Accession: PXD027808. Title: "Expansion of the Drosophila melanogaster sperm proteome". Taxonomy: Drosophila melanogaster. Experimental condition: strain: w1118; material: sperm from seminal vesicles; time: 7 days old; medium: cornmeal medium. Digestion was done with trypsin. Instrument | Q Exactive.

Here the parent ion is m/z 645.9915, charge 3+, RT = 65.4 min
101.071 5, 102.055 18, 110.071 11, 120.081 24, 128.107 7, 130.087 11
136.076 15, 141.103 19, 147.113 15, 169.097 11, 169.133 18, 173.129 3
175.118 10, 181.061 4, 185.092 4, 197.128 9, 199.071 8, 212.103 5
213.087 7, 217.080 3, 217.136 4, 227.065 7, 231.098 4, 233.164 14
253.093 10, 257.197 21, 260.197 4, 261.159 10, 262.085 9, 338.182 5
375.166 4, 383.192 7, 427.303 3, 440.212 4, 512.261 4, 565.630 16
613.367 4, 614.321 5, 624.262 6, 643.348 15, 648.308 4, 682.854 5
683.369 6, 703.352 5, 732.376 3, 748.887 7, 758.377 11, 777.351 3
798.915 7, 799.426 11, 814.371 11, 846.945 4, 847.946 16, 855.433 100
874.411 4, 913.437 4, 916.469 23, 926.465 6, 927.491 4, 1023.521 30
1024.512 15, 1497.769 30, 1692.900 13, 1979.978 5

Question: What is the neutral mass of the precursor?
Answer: Taking the proton mass 1.00728 off the m/z and then multiplying by 3 gives 1934.953 Da.

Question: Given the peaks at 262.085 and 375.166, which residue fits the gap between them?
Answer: The peaks are 113.081 apart, matching leucine or isoleucine (L/I) with residue mass 113.084.

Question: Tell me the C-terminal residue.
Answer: Arginine, symbol R.

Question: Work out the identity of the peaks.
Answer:
| m/z | ion |
|---|---|
| 175.118 | y1 +R |
| 643.348 | y6 |
| 758.377 | y7 +D |
| 855.433 | y8 +P |
| 926.465 | y9 +A |
| 1023.521 | y10 +P |
| 512.261 | y10²⁺ |
| 262.085 | b2 +NM[Oxidation] |
| 375.166 | b3 +I |
| 814.371 | b8 |
| 913.437 | b9 +V |
| 212.103 | int. GPG |
| 383.192 | int. PGID |

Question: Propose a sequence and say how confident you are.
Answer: NM[Oxidation]IGPGIDVPAPDVNTGPR
How sure: 0.99